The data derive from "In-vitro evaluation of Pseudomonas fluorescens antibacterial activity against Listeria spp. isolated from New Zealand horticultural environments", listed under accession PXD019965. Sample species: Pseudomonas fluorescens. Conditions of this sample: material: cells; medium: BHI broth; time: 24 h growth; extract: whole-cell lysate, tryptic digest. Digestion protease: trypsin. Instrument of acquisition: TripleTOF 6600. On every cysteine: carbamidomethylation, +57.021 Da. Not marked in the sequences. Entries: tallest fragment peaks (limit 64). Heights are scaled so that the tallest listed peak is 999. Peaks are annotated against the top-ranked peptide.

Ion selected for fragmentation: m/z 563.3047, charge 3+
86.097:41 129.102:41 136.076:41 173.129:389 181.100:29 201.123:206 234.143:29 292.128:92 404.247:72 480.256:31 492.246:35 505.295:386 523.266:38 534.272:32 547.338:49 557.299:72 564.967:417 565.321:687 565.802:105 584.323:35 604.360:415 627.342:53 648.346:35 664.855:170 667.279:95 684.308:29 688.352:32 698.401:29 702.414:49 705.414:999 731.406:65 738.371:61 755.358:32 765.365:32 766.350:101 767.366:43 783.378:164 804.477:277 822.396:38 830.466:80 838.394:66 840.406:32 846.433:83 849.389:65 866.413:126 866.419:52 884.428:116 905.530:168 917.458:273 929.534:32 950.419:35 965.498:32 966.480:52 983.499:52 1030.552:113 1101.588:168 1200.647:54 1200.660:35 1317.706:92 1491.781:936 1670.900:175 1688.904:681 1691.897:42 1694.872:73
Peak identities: 234.143 = y2 +SK; 404.247 = y4 +GI; 505.295 = y5 +T; 604.360 = y6 +V; 705.414 = y7 +T; 804.477 = y8 +V; 905.530 = y9 +T; 684.308 = b6; 783.378 = b7 +V; 884.428 = b8 +T; 983.499 = b9 +V; 492.246 = b9 2+; 129.102 = y1-H2O; 648.346 = y13-H2O 2+; 667.279 = b6-NH3; 765.365 = b7-H2O; 766.350 = b7-NH3; 866.413 = b8-H2O; 965.498 = b9-H2O; 966.480 = b9-NH3; 534.272 = b10-NH3 2+; 557.299 = precursor-H2O 3+; 86.097 = imm(L/I)
Peptide: QFVHDGVTVTVTGISK (prob. 99%)
PTMs: none
Chemical formula: C75H122N20O24
Monoisotopic mass: 1686.8941 Da
Mass error: -1.1 ppm
Intensity explained: 37%
Source protein: Arginine biosynthesis bifunctional protein ArgJ (argJ, A0A5E6TC20)
Location: 163-178
Species: Pseudomonas fluorescens